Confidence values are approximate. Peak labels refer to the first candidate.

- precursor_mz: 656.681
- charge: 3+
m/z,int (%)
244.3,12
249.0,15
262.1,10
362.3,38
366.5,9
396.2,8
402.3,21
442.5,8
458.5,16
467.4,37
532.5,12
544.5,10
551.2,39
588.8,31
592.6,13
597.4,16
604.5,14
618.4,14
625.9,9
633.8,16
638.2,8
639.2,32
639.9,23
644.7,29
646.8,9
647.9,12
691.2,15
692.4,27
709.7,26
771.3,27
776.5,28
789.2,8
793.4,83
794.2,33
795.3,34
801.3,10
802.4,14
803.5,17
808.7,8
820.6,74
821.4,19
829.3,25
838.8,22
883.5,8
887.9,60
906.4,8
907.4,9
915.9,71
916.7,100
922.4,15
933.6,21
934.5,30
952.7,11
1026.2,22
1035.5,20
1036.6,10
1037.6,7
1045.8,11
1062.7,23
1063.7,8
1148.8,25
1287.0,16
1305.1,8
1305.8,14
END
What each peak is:
362.3 y3
604.5 y5
691.2 y6
820.6 y7
933.6 y8
467.4 y8++
1062.7 y9
588.8 y10++
709.7 y12++
887.9 y15++
915.9 y16++
551.2 b5
793.4 b7
906.4 b8
1035.5 b9
1148.8 b10
639.2 b11++
802.4 y7-H2O
803.5 y7-NH3
776.5 b7-NH3
794.2 b7 13C
821.4 y7 13C
1036.6 b9 13C
1063.7 y9 13C
Match: HGVQELEIELQ(+0.98)SQ(+0.98)LSKK (probable)
Chemical formula: C85H142N22O31; Calculated monoisotopic mass: 1967.0211 Da; Taxon: Homo sapiens; Precursor neutral mass: 1967.021 Da

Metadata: Species sampled: Serendipita vermifera MAFF 305830. Recorded for this sample: method: 2D LC-MS/MS, LTQ Orbitrap. Digest: trypsin. MS2 resolution: low (0.5 m/z tolerance).